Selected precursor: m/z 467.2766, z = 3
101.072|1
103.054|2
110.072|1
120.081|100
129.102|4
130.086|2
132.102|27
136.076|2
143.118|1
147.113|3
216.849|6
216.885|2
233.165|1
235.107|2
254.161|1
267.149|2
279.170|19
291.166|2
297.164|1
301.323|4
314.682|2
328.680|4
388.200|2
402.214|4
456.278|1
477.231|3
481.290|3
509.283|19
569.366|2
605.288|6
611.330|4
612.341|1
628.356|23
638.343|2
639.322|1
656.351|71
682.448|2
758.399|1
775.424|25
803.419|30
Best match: DVKLLLLGAGESGK, probability 0.90
Modifications: none | Elemental formula: C62H110N16O20 | Calculated monoisotopic mass: 1398.8082 Da | Precursor error: -0.2 ppm | Explained intensity: 6% | Backbone bonds with an ion: 7 of 13 | Source protein: Guanine nucleotide-binding protein G(o) subunit alpha (Gnao1, P18872) | Residues: 33-46 | Precursor neutral mass: 1398.808 Da
Fragment matches:
| m/z | ion |
|---|---|
| 605.288 | y7 |
| 129.102 | y1-H2O |
| 477.231 | y5 |
| 147.113 | y1 |
| 682.448 | b6 |
| 569.366 | b5 |
| 130.086 | y1-NH3 |
| 291.166 | y3 |
| 456.278 | b4 |

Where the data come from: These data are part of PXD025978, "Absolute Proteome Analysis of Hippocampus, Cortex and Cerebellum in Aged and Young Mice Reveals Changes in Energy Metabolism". Organism of origin: Mus musculus. The sample: strain: C57BL/10J; extract: SDS lysate, MED FASP LysC and trypsin digest. Cleavage enzyme: trypsin. Data were collected with HCD fragmentation on Q Exactive HF.